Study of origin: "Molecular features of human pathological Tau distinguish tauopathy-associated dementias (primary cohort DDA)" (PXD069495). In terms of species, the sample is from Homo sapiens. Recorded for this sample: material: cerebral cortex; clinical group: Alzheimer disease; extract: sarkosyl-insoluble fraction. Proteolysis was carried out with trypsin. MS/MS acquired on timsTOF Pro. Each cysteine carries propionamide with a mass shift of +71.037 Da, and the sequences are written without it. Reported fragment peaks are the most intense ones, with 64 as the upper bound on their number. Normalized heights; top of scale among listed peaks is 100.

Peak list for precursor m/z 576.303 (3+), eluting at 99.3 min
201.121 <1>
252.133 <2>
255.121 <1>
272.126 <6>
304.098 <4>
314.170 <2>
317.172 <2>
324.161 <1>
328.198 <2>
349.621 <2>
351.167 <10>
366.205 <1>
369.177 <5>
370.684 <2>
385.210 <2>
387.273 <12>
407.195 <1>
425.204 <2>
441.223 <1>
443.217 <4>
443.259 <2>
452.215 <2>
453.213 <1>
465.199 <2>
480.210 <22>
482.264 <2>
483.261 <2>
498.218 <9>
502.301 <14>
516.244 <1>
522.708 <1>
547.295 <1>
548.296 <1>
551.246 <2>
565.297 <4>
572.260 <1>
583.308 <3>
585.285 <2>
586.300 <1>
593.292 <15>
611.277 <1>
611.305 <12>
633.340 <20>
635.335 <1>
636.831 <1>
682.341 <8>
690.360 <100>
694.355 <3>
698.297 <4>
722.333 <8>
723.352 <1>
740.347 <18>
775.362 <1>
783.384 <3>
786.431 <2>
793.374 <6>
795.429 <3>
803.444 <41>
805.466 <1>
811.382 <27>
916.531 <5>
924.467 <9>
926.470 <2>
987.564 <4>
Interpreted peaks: 387.273 y3 +LVR; 502.301 y4 +D; 633.340 y5 +M; 317.172 y5^2; 690.360 y6 +G; 803.444 y7 +L; 916.531 y8 +L; 987.564 y9 +A; 369.177 b4; 498.218 b5 +E; 611.305 b6 +I; 740.347 b7 +E; 811.382 b8 +A; 924.467 b9 +L; 351.167 b4-H2O; 480.210 b5-H2O; 593.292 b6-H2O; 722.333 b7-H2O; 793.374 b8-H2O; 583.308 a6; 783.384 a8; 272.126 internal-AAE; 304.098 internal-GMD; 314.170 internal-AEI; 385.210 internal-AAEI; 443.217 internal-AEIE; 482.264 internal-PAAEI
Top hit: EPAAEIEALLGMDLVR
Est. probability: 0.99
Mods: none
Formula: C75H127N19O25S
Cleavages seen: 10 of 15
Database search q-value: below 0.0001
Organism: Homo sapiens
Observed mass: 1725.887 Da
Order not fixed by the main ion series: E1-A4, L14-R16